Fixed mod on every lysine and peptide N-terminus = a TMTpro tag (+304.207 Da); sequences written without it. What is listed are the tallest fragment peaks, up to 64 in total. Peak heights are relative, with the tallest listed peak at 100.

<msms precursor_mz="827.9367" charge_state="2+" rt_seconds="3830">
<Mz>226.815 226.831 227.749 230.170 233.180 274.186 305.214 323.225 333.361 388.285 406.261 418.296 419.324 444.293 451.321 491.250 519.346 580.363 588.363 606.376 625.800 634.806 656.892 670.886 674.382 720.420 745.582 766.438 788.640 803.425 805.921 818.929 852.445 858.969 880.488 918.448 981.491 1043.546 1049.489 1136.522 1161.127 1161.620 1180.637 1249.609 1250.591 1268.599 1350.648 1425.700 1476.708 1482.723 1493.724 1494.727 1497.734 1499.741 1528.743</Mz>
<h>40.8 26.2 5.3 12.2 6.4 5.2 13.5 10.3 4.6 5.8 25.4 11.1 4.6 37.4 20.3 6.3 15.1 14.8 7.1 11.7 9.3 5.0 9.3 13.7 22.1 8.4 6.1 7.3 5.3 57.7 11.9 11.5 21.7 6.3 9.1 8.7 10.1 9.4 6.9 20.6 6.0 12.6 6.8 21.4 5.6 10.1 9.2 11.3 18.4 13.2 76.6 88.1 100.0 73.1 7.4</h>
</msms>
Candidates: {"TISMDQ[+0.9840]TEGLVR": "99%"}
Mods: deamidation on Q6
Elemental formula: C63[13C]7H120N16[15N]2O25S
Calculated monoisotopic mass: 1653.8568 Da
Precursor error: +1.2 ppm
Bonds covered: 9 of 11
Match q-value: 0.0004
Protein: ATP synthase subunit beta (atpD, Q6MGM7)
Position in protein: 59-70
Species: Bdellovibrio bacteriovorus
Measured neutral mass: 1653.859 Da
Residues whose order the peaks leave open: T7-E8, V11-R12
Labelled peaks:
  274.186 y(2)
  305.214 whole tag
  406.261 b(1)
  444.293 y(4)
  519.346 b(2)
  588.363 b(3)-18
  606.376 b(3)
  674.382 y(6)
  803.425 y(7)
  818.929 precursor-18^2
  852.445 b(5)
  918.448 y(8)
  981.491 b(6)
  1049.489 y(9)
  1136.522 y(10)
  1249.609 y(11)
  1250.591 b(9)-18
  1268.599 b(9)

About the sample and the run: The proteins underwent trypsin digestion. Acquisition was done on Orbitrap Fusion Lumos.